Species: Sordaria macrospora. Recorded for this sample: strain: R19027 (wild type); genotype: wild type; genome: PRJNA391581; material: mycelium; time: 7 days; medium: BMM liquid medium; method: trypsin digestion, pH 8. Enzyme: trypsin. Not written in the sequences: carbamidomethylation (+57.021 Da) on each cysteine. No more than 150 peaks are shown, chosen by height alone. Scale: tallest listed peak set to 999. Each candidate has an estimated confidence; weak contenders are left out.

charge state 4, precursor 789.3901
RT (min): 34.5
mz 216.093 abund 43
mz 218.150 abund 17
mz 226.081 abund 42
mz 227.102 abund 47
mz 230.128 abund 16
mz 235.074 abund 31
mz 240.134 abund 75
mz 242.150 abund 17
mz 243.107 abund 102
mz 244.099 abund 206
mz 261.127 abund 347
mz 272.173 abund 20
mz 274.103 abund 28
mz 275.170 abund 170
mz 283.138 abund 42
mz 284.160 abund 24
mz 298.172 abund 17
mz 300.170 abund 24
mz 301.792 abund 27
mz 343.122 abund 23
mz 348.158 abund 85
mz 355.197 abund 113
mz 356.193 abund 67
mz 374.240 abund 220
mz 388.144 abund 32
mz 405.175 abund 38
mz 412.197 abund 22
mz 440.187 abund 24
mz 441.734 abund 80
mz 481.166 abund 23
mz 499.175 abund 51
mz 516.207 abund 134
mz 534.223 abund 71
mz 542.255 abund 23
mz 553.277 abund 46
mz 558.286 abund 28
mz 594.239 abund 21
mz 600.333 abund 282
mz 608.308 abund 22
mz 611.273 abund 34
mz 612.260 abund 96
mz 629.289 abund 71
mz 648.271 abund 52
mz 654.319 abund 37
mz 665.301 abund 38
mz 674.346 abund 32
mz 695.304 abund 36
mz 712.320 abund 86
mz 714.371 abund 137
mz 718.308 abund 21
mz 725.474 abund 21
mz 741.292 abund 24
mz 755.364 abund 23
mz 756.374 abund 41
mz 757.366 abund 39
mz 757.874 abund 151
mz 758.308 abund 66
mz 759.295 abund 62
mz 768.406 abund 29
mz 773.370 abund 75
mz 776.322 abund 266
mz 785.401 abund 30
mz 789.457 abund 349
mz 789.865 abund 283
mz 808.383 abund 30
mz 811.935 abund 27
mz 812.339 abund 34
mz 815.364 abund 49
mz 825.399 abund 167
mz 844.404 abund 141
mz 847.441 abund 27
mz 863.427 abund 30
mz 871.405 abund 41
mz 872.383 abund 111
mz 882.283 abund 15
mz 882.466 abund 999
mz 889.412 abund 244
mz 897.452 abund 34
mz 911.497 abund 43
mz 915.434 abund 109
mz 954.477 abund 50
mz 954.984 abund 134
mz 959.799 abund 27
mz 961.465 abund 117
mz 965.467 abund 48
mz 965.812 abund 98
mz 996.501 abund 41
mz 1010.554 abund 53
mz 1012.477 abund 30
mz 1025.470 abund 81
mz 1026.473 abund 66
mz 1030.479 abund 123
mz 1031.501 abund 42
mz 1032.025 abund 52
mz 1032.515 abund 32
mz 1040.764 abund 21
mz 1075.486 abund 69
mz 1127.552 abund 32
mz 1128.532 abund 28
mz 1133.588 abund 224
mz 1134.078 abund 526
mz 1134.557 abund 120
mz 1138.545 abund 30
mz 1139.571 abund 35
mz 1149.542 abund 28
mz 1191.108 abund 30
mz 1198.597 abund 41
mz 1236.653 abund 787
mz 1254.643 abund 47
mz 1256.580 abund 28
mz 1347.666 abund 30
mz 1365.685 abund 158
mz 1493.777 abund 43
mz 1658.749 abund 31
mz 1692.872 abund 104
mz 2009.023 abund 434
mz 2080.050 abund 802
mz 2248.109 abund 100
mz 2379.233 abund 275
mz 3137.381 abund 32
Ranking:
1. LM[Oxidation]SGENQLWATNTAQKEPEKPANPEVGAK (confidence 0.99)
Mods: oxidation on M2
Chemical formula: C135H216N38O47S
Intensity explained: 62%
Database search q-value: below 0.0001
Observed mass: 3153.531 Da
Fragment annotation:
218.150: y2
275.170: y3
374.240: y4
600.333: y6
714.371: y7
785.401: y8
882.466: y9
441.734: y9^2
1010.554: y10
1236.653: y12
1365.685: y13
1493.777: y14
1692.872: y16
897.452: y17^2
954.477: y18^2
2009.023: y19
2080.050: y20
1133.588: y21^2
2379.233: y22
965.467: y27^3
261.127: b2
348.158: b3
405.175: b4
534.223: b5
648.271: b6
776.322: b7
889.412: b8
1075.486: b9
1347.666: y13-H2O
674.346: y13-H2O^2
996.501: y19-NH3^2
1032.025: y20-NH3^2
2248.109: y21-H2O
284.160: b3-CH4SO
516.207: b5-H2O
712.320: b7-CH4SO
758.308: b7-H2O
759.295: b7-NH3
871.405: b8-H2O
872.383: b8-NH3
1128.532: b10-H2O
227.102: EP internal
235.074: M[Oxidation]S internal
242.150: QL internal
243.107: NQ internal
272.173: LW-CO internal
274.103: SGE internal
283.138: PAN internal
300.170: LW internal
355.197: KEP internal
356.193: NQL internal
388.144: SGEN internal